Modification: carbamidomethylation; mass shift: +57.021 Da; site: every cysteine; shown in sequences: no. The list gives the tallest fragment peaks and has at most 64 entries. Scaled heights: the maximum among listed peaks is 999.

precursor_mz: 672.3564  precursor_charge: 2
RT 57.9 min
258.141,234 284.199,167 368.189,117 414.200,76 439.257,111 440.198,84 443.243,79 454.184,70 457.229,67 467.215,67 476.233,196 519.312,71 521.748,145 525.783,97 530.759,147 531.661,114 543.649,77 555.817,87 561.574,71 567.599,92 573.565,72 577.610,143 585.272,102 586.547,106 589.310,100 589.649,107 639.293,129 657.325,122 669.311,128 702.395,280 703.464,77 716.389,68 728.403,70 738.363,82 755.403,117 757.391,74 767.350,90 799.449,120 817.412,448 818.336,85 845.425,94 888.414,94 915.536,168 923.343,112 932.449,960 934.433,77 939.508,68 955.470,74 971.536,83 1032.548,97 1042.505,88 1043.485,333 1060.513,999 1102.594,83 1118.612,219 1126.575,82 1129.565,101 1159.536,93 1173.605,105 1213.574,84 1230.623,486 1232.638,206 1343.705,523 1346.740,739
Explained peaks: 476.233 (y4), 589.310 (y5 +L), 702.395 (y6 +L), 932.449 (y8 +DD), 1060.513 (y9 +Q), 530.759 (y9²⁺), 1173.605 (y10 +I), 1230.623 (y11 +G), 284.199 (b3 +IGI), 755.403 (b7), 939.508 (b9 +LA), 258.141 (y2-H2O), 1042.505 (y9-H2O), 1043.485 (y9-NH3), 521.748 (y9-H2O²⁺), 1213.574 (y11-NH3), 738.363 (b7-NH3), 1343.705 (p), 457.229 (internal DDLL)
Peptide call: IGIQDDLLAEEK
Conf.: 99%
Mods: none; Formula: C58H98N14O22; Monoisotopic mass: 1342.6980 Da; Mass error: +0.2 ppm; Share of listed intensity explained: 49%; Backbone bonds with an ion: 8 of 11; Order taken from the database: E10-K12

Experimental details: The proteins had been digested by trypsin. Instrument | timsTOF Pro.